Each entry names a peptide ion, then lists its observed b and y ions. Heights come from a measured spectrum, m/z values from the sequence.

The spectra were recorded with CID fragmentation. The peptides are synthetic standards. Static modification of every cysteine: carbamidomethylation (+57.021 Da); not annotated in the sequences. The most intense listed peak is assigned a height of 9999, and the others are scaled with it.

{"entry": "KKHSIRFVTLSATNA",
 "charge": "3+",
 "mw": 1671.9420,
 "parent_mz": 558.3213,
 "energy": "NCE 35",
 "m_z": [204.098, 241.148, 257.197, 297.690, 305.146, 376.183, 394.256, 449.275, 463.215, 481.288, 498.809, 540.296, 549.333, 576.299, 594.372, 605.875, 649.391, 677.346, 684.909, 708.883, 735.433, 750.473, 772.931, 776.415, 897.542, 923.483, 996.610, 1097.658],
 "height": [611, 165, 107, 18, 447, 239, 398, 549, 290, 498, 809, 3684, 7416, 150, 138, 1944, 1556, 405, 6240, 825, 9999, 311, 3261, 40, 405, 18, 22, 21],
 "ann": ["y2", "b4++", "b2", "b5++", "y3", "y4", "b3", "b7++", "y5", "b4", "b8++", "y10++", "b9++", "y6", "b5", "b10++", "b11++", "y7", "b12++", "y13++", "b13++", "b6", "y14++", "y8", "b7", "y9", "b8", "b9"]}

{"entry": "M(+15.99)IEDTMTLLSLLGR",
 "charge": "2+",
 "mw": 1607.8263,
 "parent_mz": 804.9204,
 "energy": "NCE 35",
 "m_z": [232.140, 261.127, 345.224, 386.258, 390.169, 458.309, 502.302, 505.196, 545.341, 606.244, 610.339, 658.425, 731.403, 737.284, 771.509, 838.332, 872.556, 951.416, 1003.597, 1064.500, 1104.645, 1151.532, 1219.672, 1264.616, 1348.714, 1377.700, 1434.722, 1461.798],
 "height": [590, 786, 2082, 183, 1424, 3491, 444, 911, 9999, 1941, 882, 6825, 962, 1582, 3056, 1329, 4875, 2802, 2929, 4729, 1621, 1667, 2944, 695, 2795, 2685, 1517, 264],
 "ann": ["y2", "b2", "y3", "y7++", "b3", "y4", "y9++", "b4", "y5", "b5", "y11++", "y6", "y13++", "b6", "y7", "b7", "y8", "b8", "y9", "b9", "y10", "b10", "y11", "b11", "y12", "b12", "b13", "y13"]}

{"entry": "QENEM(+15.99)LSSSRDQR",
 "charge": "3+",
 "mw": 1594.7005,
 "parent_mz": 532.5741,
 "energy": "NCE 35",
 "m_z": [175.119, 258.108, 287.656, 303.178, 331.172, 372.151, 374.688, 418.204, 474.746, 501.194, 548.264, 574.306, 612.786, 647.272, 648.229, 661.338, 669.807, 734.328, 748.370, 761.313, 835.402, 935.378, 1022.410],
 "height": [63, 211, 145, 9999, 745, 53, 3642, 6279, 3581, 124, 4821, 65, 2717, 5585, 939, 578, 4104, 560, 265, 31, 18, 21, 5],
 "ann": ["y1", "b2", "y4++", "y2", "y5++", "b3", "y6++", "y3", "y8++", "b4", "y9++", "y4", "y10++", "b11++", "b5", "y5", "y11++", "y12++", "y6", "b6", "y7", "b8", "b9"]}

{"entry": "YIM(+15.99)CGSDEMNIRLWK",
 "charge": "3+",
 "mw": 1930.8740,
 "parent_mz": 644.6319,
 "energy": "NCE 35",
 "m_z": [277.155, 301.692, 333.192, 358.234, 415.256, 424.190, 446.276, 480.776, 545.297, 584.221, 602.377, 602.811, 674.838, 715.461, 728.274, 743.810, 754.853, 800.352, 828.371, 829.504, 843.301, 884.913, 893.391, 960.545, 972.344, 1089.587, 1103.384, 1204.614, 1217.427, 1291.646, 1330.511, 1348.668],
 "height": [410, 25, 109, 53, 37, 430, 73, 272, 521, 134, 240, 240, 971, 53, 60, 110, 3164, 66, 9999, 3051, 335, 572, 110, 26, 74, 57, 38, 7, 3, 6, 7, 9],
 "ann": ["b2", "y4++", "y2", "y5++", "y6++", "b3", "y3", "y7++", "y8++", "b4", "y4", "y9++", "y11++", "y5", "b6", "b12++", "y12++", "b13++", "y13++", "y6", "b7", "y14++", "b14++", "y7", "b8", "y8", "b9", "y9", "b10", "y10", "b11", "y11"]}

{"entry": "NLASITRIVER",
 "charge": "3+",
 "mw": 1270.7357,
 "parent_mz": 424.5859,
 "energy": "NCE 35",
 "m_z": [175.119, 202.119, 228.134, 258.661, 299.171, 304.162, 336.711, 378.722, 386.203, 387.235, 403.230, 435.264, 443.777, 484.798, 487.293, 499.287, 516.314, 522.812, 549.319, 579.354, 756.436, 869.520],
 "height": [25, 19, 1048, 5, 235, 37, 55, 159, 177, 285, 214, 37, 238, 20, 1582, 12, 170, 9999, 21, 188, 9, 4],
 "ann": ["y1", "y3++", "b2", "y4++", "b3", "y2", "y5++", "b7++", "b4", "y6++", "y3", "b8++", "y7++", "b9++", "y8++", "b5", "y4", "y9++", "b10++", "y10++", "b7", "b8"]}

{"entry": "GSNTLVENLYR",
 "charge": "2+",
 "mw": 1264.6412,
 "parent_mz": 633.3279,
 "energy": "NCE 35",
 "m_z": [259.104, 338.182, 360.151, 397.214, 451.266, 453.756, 473.235, 504.280, 561.301, 565.309, 572.304, 604.817, 694.352, 701.346, 793.420, 815.389, 906.504, 928.473, 1007.552, 1091.537, 1121.595],
 "height": [70, 2168, 522, 14, 488, 30, 2712, 17, 608, 1699, 1632, 83, 4963, 627, 9999, 207, 1797, 1584, 448, 691, 29],
 "ann": ["b3", "y2", "b4", "y6++", "y3", "y7++", "b5", "y8++", "y9++", "y4", "b6", "y10++", "y5", "b7", "y6", "b8", "y7", "b9", "y8", "b10", "y9"]}

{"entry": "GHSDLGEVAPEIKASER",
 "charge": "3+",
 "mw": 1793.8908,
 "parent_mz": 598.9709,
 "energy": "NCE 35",
 "m_z": [175.119, 195.088, 196.100, 199.077, 255.619, 282.120, 284.130, 295.666, 304.162, 348.651, 352.208, 391.194, 397.147, 398.185, 433.704, 462.231, 465.256, 482.230, 500.775, 510.231, 546.751, 550.309, 567.252, 590.326, 603.293, 614.830, 643.341, 696.295, 699.883, 703.410, 746.376, 757.396, 795.363, 800.912, 810.897, 832.452, 866.400, 929.505, 963.453, 1000.542, 1092.496, 1099.611, 1205.580, 1228.653, 1285.675],
 "height": [69, 1155, 93, 54, 42, 282, 22, 103, 221, 91, 875, 215, 372, 424, 131, 954, 4619, 242, 1356, 912, 119, 2042, 479, 1360, 10, 295, 2932, 984, 1452, 591, 52, 4782, 802, 9999, 330, 278, 1387, 2585, 27, 444, 322, 88, 132, 66, 19],
 "ann": ["y1", "b2", "y3++", "b4++", "b5++", "b3", "b6++", "y5++", "y2", "b7++", "y6++", "y3", "b4", "b8++", "b9++", "y4", "y8++", "b10++", "y9++", "b5", "b11++", "y10++", "b6", "y5", "b12++", "y11++", "y12++", "b7", "y13++", "y6", "b15++", "y14++", "b8", "y15++", "b16++", "y7", "b9", "y8", "b10", "y9", "b11", "y10", "b12", "y11", "y12"]}

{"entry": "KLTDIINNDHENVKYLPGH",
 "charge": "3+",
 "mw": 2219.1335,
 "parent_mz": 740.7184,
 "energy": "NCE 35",
 "m_z": [213.098, 242.186, 286.176, 310.151, 343.234, 357.700, 407.235, 423.235, 458.261, 464.256, 514.275, 528.777, 571.345, 582.804, 586.298, 597.307, 647.325, 654.820, 684.429, 704.347, 711.842, 714.393, 753.881, 768.863, 798.472, 813.462, 817.928, 825.405, 881.947, 899.460, 912.515, 927.505, 939.461, 956.002, 989.984, 1004.529, 1027.542, 1033.039, 1046.526, 1056.547, 1164.601, 1193.606, 1293.643, 1308.633, 1407.686, 1422.676, 1506.755, 1536.719, 1634.850, 1910.997],
 "height": [110, 317, 41, 4047, 176, 89, 31, 823, 1195, 347, 51, 287, 745, 757, 660, 3464, 812, 320, 914, 1538, 285, 1695, 1791, 1677, 222, 637, 1273, 3195, 4577, 771, 325, 1240, 2527, 9999, 7831, 348, 2149, 4365, 5283, 739, 361, 353, 257, 88, 64, 40, 236, 47, 33, 5],
 "ann": ["y2", "b2", "b5++", "y3", "b3", "y6++", "y7++", "y4", "b4", "y8++", "b9++", "y9++", "b5", "b10++", "y5", "y10++", "b11++", "y11++", "b6", "b12++", "y12++", "y6", "b13++", "y13++", "b7", "y7", "b14++", "y14++", "y15++", "b15++", "b8", "y8", "y16++", "b16++", "y17++", "b17++", "b9", "b18++", "y18++", "y9", "b10", "y10", "b11", "y11", "b12", "y12", "b13", "y13", "b14", "b16"]}

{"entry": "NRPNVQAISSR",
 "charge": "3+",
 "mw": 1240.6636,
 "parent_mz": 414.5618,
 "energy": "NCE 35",
 "m_z": [136.079, 175.095, 175.119, 184.606, 231.637, 262.151, 267.156, 271.151, 291.161, 331.185, 349.183, 355.191, 368.204, 380.719, 390.709, 437.741, 447.251, 462.267, 482.247, 486.267, 490.767, 533.304, 534.283, 581.315, 661.363, 709.374, 760.431, 780.411, 980.527],
 "height": [196, 295, 295, 20, 895, 1110, 1296, 666, 2170, 1586, 3813, 9169, 343, 320, 9999, 170, 4658, 5556, 1638, 619, 3857, 6894, 2054, 1551, 688, 1047, 16, 752, 9],
 "ann": ["b2++", "y3++", "y1", "b3++", "y4++", "y2", "y5++", "b2", "b5++", "y6++", "y3", "b6++", "b3", "y7++", "b7++", "y8++", "b8++", "y4", "b4", "y9++", "b9++", "y5", "b10++", "b5", "y6", "b6", "y7", "b7", "b9"]}

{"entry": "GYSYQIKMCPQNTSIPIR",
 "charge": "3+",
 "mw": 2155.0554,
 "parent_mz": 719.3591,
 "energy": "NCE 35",
 "m_z": [221.092, 249.674, 288.203, 293.190, 308.124, 343.713, 385.256, 464.764, 471.187, 486.236, 498.340, 513.291, 566.252, 585.372, 593.306, 599.246, 614.778, 658.826, 678.807, 686.420, 712.330, 722.874, 735.829, 779.416, 786.353, 800.462, 829.869, 840.425, 843.445, 886.411, 924.977, 928.521, 934.937, 968.493, 971.466, 991.479, 1025.574, 1050.024, 1131.496, 1185.604, 1228.549, 1316.645, 1356.608, 1444.740, 1470.650],
 "height": [435, 28, 196, 161, 1004, 143, 5126, 227, 730, 171, 1736, 9999, 1344, 4895, 2190, 1029, 382, 1853, 1715, 3244, 1055, 239, 801, 8573, 3584, 3740, 1027, 963, 7270, 2812, 5663, 462, 412, 6967, 1302, 889, 3554, 157, 5126, 351, 198, 99, 174, 26, 19],
 "ann": ["b2", "y4++", "y2", "y5++", "b3", "y6++", "y3", "y8++", "b4", "b8++", "y4", "y9++", "b9++", "y5", "y10++", "b5", "b10++", "y11++", "b11++", "y6", "b6", "y12++", "b12++", "y13++", "b13++", "y7", "b14++", "b7", "y14++", "b15++", "y15++", "y8", "b16++", "y16++", "b8", "b17++", "y9", "y17++", "b9", "y10", "b10", "y11", "b11", "y12", "b12"]}